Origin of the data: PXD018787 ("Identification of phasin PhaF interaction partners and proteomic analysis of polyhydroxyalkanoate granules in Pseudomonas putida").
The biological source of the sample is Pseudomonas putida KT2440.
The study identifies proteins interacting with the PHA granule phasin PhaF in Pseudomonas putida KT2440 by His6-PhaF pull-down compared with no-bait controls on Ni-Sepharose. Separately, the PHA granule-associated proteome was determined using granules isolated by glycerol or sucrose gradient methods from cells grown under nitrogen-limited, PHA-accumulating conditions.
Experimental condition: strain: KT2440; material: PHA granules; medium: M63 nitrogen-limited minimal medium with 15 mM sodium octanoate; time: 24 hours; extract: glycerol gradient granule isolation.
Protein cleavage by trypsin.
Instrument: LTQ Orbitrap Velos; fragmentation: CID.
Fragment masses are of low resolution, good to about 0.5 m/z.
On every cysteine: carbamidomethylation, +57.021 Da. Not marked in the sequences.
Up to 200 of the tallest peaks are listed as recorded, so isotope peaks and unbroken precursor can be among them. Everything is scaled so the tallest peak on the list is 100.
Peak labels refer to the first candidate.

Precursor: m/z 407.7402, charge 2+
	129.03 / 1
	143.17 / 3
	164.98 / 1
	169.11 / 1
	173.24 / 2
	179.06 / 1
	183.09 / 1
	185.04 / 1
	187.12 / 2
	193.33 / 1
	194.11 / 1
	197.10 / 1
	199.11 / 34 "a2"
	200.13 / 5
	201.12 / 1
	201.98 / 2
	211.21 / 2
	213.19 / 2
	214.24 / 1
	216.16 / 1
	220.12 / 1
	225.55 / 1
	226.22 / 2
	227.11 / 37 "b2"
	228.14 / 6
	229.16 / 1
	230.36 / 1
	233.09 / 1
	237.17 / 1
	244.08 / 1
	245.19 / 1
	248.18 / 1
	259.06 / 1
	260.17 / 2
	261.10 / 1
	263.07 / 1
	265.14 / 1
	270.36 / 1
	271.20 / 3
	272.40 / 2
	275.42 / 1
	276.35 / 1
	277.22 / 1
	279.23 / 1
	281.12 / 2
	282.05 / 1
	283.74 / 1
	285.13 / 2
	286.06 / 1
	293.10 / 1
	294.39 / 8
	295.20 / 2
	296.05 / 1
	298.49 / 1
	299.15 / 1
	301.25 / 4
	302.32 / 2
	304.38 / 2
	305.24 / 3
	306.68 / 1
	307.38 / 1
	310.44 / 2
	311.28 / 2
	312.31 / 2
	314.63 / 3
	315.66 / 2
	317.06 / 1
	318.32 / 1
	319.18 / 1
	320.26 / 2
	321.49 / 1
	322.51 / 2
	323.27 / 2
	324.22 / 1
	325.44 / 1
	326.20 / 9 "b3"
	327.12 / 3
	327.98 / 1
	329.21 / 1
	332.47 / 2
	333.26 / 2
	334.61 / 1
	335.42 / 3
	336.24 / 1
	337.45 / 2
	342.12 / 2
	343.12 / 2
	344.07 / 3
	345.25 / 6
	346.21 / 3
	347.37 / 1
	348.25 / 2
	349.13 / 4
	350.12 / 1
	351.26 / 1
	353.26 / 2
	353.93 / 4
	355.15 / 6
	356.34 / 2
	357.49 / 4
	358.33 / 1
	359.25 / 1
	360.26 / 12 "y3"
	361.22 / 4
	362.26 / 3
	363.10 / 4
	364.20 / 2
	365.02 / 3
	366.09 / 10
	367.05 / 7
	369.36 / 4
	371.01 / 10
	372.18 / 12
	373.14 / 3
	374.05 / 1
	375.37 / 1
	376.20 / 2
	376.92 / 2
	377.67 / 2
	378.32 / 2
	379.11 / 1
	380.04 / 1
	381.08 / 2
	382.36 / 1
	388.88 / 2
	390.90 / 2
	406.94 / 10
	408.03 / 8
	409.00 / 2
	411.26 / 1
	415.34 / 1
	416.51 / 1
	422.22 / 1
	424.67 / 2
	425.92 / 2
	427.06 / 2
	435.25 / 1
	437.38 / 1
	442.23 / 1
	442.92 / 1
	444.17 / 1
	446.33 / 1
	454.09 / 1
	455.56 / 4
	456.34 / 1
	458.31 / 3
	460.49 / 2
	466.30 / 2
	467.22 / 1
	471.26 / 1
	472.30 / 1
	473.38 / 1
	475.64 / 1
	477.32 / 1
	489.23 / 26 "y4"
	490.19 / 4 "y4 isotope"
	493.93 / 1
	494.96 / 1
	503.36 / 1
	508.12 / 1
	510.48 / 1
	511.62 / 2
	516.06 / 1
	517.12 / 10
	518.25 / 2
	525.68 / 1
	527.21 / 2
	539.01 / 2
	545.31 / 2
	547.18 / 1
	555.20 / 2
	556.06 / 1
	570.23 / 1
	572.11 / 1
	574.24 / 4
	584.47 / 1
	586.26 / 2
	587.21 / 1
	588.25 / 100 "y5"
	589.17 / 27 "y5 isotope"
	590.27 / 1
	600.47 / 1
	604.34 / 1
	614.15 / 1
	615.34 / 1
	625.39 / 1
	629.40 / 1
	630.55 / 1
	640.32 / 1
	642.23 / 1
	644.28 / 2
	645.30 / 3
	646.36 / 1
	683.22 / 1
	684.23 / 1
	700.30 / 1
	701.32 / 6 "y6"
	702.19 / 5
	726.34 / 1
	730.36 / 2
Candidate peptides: {"ILVEGQR": "80%"}
Measured neutral mass: 813.466 Da